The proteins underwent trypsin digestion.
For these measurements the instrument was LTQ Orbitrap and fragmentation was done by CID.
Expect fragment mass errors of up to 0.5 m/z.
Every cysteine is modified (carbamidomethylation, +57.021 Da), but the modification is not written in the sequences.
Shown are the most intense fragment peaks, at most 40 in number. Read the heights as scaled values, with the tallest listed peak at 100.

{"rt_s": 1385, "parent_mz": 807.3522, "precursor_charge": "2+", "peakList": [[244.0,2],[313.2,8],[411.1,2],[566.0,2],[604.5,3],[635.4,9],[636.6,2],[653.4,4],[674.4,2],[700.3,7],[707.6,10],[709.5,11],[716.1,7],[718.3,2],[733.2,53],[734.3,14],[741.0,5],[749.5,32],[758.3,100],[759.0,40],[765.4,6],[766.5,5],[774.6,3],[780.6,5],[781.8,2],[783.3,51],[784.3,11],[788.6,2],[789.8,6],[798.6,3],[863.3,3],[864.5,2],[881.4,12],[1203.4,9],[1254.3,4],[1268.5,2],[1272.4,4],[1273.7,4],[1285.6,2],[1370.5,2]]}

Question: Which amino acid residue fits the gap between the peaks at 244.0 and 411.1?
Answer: Observed 167.1, residue mass 167.0, matched to serine (S) with phosphorylation.

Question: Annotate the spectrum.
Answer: precursor-H3PO4²⁺ (758.3) | y6 (733.2) | b7-H3PO4 (783.3) | y6 M+1 (734.3) | b7 (881.4) | b7-H3PO4 M+1 (784.3) | y11²⁺ (707.6) | y6-H3PO4 (635.4) | b10 (1203.4) | y3-H3PO4 (313.2) | b6 (700.3) | b11-H3PO4 (1272.4) | b7-H2O (863.3) | b11 (1370.5) | y10-NH3 (1268.5) | y6-H3PO4 M+1 (636.6) | y3 (411.1) | y10 (1285.6) | y2 (244.0)

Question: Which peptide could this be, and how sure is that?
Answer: LSKEQNT[+79.9663]PPKS[+79.9663]PQ - 90%; LS[+79.9663]KEQNTPPKS[+79.9663]PQ - 5%
The doubt is over which residue is modified.

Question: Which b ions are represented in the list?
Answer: b6, b7, b10 and b11.

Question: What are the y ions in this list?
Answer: y2, y3, y6, y10 and y11.

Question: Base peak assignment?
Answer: The signal at m/z 758.3 is annotated precursor-H3PO4²⁺: the whole peptide after loss of phosphoric acid.

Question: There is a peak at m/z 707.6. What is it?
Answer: That's y11²⁺ at m/z 707.6, in other words the last 11 residues (KEQNTPPKSPQ), charge 2+.